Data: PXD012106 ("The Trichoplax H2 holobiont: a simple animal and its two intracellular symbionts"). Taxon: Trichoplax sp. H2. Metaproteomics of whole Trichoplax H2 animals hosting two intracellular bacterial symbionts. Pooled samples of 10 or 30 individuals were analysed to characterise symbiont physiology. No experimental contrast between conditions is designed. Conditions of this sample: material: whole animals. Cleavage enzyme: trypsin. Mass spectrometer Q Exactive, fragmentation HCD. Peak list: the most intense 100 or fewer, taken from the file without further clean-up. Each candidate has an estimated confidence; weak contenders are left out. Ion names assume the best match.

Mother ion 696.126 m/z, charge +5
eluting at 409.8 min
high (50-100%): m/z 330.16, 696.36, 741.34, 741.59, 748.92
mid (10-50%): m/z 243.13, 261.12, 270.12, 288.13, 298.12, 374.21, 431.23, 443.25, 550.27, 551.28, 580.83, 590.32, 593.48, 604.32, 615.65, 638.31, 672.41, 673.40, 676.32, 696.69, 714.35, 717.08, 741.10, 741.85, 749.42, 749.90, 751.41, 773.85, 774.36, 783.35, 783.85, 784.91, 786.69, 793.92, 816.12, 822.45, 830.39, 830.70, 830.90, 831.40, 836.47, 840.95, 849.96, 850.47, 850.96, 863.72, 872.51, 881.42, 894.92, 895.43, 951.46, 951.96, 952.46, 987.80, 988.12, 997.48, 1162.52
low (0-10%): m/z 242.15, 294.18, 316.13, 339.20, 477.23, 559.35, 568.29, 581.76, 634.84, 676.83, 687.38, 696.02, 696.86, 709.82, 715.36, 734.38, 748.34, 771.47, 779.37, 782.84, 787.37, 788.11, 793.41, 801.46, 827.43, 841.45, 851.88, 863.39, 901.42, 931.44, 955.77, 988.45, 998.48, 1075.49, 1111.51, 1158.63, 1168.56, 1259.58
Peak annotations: 330.16 = b3 | 988.12 = y26 3+ 13C | 830.39 = y15-H2O 2+ | 894.92 = y16-NH3 2+ | 831.40 = y15-H2O 2+ 13C2 | 830.90 = y15-H2O 2+ 13C | 863.72 = y23 3+ 13C | 895.43 = y16-NH3 2+ 13C | 431.23 = y4 | 1162.52 = y11 | 638.31 = y12 2+ | 786.69 = y21 3+ | 987.80 = y26 3+ | 581.76 = y11 2+ | 1075.49 = y10 | 782.84 = y14 2+ | 568.29 = y5 | 931.44 = y8 | 863.39 = y23 3+
Best hit: SIEWPYLVMHGDQDKLC(+57.02)EISGSESFHNAAR
How sure: 90%
Formula: C151H226N42O49S2
Monoisotopic mass: 3475.5925 Da
Matched intensity: 20%
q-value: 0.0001
Neutral mass: 3475.594 Da